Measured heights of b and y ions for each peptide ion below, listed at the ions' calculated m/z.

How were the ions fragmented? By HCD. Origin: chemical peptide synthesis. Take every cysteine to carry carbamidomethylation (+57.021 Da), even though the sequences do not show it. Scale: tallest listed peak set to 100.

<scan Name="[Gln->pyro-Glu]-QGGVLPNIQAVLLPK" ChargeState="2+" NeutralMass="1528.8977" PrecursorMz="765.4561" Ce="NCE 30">
<mz>147.113 244.166 325.151 357.250 438.235 470.334 535.287 546.842 569.402 603.384 640.439 649.330 762.414 768.498 881.582 961.510 995.625 1060.579 1092.678 1205.762</mz>
<intensity>3 32 83 8 17 6 2 59 4 17 6 2 9 13 7 4 6 1 100 4</intensity>
<ion>"y1" "y2" "b4" "y3" "b5" "y4" "b6" "y10^2" "y5" "y11^2" "y6" "b7" "b8" "y7" "y8" "b10" "y9" "b11" "y10" "y11"</ion>
</scan>

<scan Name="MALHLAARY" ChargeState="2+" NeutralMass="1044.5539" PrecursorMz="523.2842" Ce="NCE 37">
<mz>182.081 203.085 316.169 338.182 365.703 409.219 422.245 453.228 457.764 480.257 566.312 593.341 730.399 843.484 914.521</mz>
<intensity>8 32 4 2 56 9 6 11 4 62 2 100 60 19 10</intensity>
<ion>"y1" "b2" "b3" "y2" "y6^2" "y3" "y7^2" "b4" "y8^2" "y4" "b5" "y5" "y6" "y7" "y8"</ion>
</scan>

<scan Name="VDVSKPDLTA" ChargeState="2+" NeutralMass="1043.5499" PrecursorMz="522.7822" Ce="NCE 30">
<mz>191.103 215.103 314.171 401.203 415.735 427.735 478.258 516.266 529.298 626.351 644.361 731.393 830.462 854.462 945.489 955.509</mz>
<intensity>51 100 16 13 4 4 5 45 7 3 16 61 79 45 51 6</intensity>
<ion>"y2" "b2" "b3" "b4" "y8^2" "b8^2" "b9^2" "y5" "b5" "b6" "y6" "y7" "y8" "b8" "y9" "b9"</ion>
</scan>

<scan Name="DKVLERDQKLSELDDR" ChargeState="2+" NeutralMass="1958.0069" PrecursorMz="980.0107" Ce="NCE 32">
<mz>175.119 290.146 518.257 687.852 856.452 922.497 1103.569 1669.875</mz>
<intensity>69 100 8 8 15 46 15 15</intensity>
<ion>"y1" "y2" "y4" "y11^2" "b7" "y15^2" "y9" "b14"</ion>
</scan>

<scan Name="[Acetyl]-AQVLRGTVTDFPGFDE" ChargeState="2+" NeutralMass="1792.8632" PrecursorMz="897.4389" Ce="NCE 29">
<mz>148.060 242.114 263.087 341.182 410.156 434.256 467.177 542.293 564.230 610.367 711.298 768.436 867.505 927.373 968.552 1083.579 1230.648 1340.612 1384.722 1531.790</mz>
<intensity>1 4 5 4 4 1 1 1 100 7 12 5 20 3 7 41 65 1 5 2</intensity>
<ion>"y1" "b2" "y2" "b3" "y3" "b8^2" "y4" "b10^2" "y5" "b5" "y6" "b7" "b8" "y8" "b9" "b10" "b11" "y12" "b13" "b14"</ion>
</scan>

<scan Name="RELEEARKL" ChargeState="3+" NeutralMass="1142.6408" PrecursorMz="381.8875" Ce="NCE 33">
<mz>132.102 244.171 260.197 286.151 308.692 399.235 416.298 429.756 442.733 487.335 506.780 528.278 616.378 657.320 745.420</mz>
<intensity>8 13 10 100 2 81 13 1 11 55 20 47 48 14 14</intensity>
<ion>"y1" "y4^2" "y2" "b2" "y5^2" "b3" "y3" "y7^2" "b7^2" "y4" "b8^2" "b4" "y5" "b5" "y6"</ion>
</scan>

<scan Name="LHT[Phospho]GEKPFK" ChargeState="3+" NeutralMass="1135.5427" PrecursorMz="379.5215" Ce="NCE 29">
<mz>147.113 196.121 251.150 294.181 353.200 391.234 512.237 618.228 705.393 746.323</mz>
<intensity>43 30 100 44 12 97 25 8 17 3</intensity>
<ion>"y1" "y3^2" "b2" "y2" "y6^2" "y3" "y8^2" "b5" "y6" "b6"</ion>
</scan>